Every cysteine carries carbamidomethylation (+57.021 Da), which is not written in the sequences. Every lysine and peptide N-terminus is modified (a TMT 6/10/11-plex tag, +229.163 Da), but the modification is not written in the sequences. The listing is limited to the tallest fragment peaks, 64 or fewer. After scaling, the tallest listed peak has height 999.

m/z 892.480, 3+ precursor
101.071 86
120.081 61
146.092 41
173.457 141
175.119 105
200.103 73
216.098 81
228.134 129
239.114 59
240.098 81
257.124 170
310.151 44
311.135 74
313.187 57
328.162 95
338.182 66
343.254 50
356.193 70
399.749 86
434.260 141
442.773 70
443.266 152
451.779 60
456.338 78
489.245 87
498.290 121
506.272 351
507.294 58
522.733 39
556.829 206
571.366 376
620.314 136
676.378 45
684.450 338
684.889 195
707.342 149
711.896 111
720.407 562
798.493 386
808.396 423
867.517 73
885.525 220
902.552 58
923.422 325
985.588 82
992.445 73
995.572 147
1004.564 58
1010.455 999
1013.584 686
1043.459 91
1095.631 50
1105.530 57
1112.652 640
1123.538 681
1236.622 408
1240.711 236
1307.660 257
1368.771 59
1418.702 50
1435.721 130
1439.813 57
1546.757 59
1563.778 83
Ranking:
1) ILDINSQVQQALLSDTSNPAYR (very strong, 99%)
Modified residues: only the fixed ones; Formula: C113[13C]4H192N31[15N]O39; Monoisotopic mass: 2674.4129 Da; Bonds covered: 20 of 21; Protein: Sperm equatorial segment protein 1 (SPESP1, Q6UW49); Taxon: Homo sapiens
Identified fragments:
101.07,imm. Q
175.12,y(1)
200.10,int(QA)
216.10,int(SQ)
228.13,int(IN)
257.12,int(QQ)
313.19,int(QAL)
328.16,int(QQA)
338.18,y(2)
343.25,b(1)
356.19,int(QVQ)
456.34,b(2)
489.25,y(4)-NH3
506.27,y(4)
571.37,b(3)
620.31,y(5)
684.45,b(4)
707.34,y(6)
798.49,b(5)
808.40,y(7)
867.52,b(6)-H2O
885.53,b(6)
923.42,y(8)
985.59,a(7)
992.45,y(9)-H2O
995.57,b(7)-H2O
1010.46,y(9)
1013.58,b(7)
1095.63,b(8)-NH3
1105.53,y(10)-H2O
1112.65,b(8)
1123.54,y(10)
1236.62,y(11)
1240.71,b(9)
1307.66,y(12)
1368.77,b(10)
1418.70,y(13)-NH3
1435.72,y(13)
1439.81,b(11)
1546.76,y(14)-NH3
1563.78,y(14)

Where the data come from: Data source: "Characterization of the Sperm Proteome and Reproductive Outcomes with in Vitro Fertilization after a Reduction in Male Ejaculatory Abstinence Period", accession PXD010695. The sample comes from Homo sapiens. Sample details: material: sperm from semen; clinical group: normal. Cleaved with trypsin. Which instrument and fragmentation? Orbitrap Fusion and HCD.